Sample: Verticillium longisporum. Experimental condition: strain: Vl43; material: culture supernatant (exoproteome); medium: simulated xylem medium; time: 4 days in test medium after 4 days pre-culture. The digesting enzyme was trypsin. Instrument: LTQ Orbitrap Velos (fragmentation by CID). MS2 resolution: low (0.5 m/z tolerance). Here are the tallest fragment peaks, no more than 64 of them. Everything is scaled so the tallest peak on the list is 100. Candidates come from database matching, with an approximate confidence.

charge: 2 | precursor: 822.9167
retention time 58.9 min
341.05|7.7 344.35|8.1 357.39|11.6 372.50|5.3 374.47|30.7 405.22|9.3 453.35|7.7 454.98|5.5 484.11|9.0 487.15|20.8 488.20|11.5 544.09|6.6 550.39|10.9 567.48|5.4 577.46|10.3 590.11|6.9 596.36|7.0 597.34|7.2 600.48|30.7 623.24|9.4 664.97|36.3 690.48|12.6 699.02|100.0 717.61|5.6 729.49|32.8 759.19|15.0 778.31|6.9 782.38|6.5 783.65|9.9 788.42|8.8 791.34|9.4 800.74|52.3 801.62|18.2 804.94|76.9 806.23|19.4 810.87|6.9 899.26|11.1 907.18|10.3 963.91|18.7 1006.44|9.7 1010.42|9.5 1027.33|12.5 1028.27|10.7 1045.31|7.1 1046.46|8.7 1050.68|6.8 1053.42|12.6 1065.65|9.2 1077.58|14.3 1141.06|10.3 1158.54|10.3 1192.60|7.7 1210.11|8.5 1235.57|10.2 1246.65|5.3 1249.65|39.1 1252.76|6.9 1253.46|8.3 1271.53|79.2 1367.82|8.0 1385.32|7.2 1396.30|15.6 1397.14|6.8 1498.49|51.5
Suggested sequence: TFFGDNYAELLNIK [99%]
Formula: C77H113N17O23 | Theoretical neutral mass: 1643.8195 Da | Precursor error: -0.4 ppm | Share of listed intensity explained: 53% | Observed mass: 1643.819 Da
Labelled peaks:
341.05|7.7(unknown) 344.35|8.1(unknown) 357.39|11.6(unknown) 372.50|5.3(unknown) 374.47|30.7(y3) 405.22|9.3(unknown) 453.35|7.7(b4) 454.98|5.5(unknown) 484.11|9.0(unknown) 487.15|20.8(y4) 488.20|11.5(unknown) 544.09|6.6(unknown) 550.39|10.9(b5-H2O) 567.48|5.4(unknown) 577.46|10.3(unknown) 590.11|6.9(unknown) 596.36|7.0(unknown) 597.34|7.2(unknown) 600.48|30.7(y5) 623.24|9.4(unknown) 664.97|36.3(unknown) 690.48|12.6(unknown) 699.02|100.0(y12^2) 717.61|5.6(unknown) 729.49|32.8(y6) 759.19|15.0(unknown) 778.31|6.9(unknown) 782.38|6.5(y7-H2O) 783.65|9.9(unknown) 788.42|8.8(unknown) 791.34|9.4(unknown) 800.74|52.3(y7) 801.62|18.2(y7 M+1) 804.94|76.9(unknown) 806.23|19.4(unknown) 810.87|6.9(unknown) 899.26|11.1(b8-NH3) 907.18|10.3(unknown) 963.91|18.7(unknown) 1006.44|9.7(unknown) 1010.42|9.5(unknown) 1027.33|12.5(b9-H2O) 1028.27|10.7(unknown) 1045.31|7.1(b9) 1046.46|8.7(unknown) 1050.68|6.8(unknown) 1053.42|12.6(unknown) 1065.65|9.2(unknown) 1077.58|14.3(y9) 1141.06|10.3(unknown) 1158.54|10.3(b10) 1192.60|7.7(y10) 1210.11|8.5(unknown) 1235.57|10.2(unknown) 1246.65|5.3(unknown) 1249.65|39.1(y11) 1252.76|6.9(unknown) 1253.46|8.3(b11-H2O) 1271.53|79.2(b11) 1367.82|8.0(b12-H2O) 1385.32|7.2(unknown) 1396.30|15.6(unknown) 1397.14|6.8(unknown) 1498.49|51.5(b13)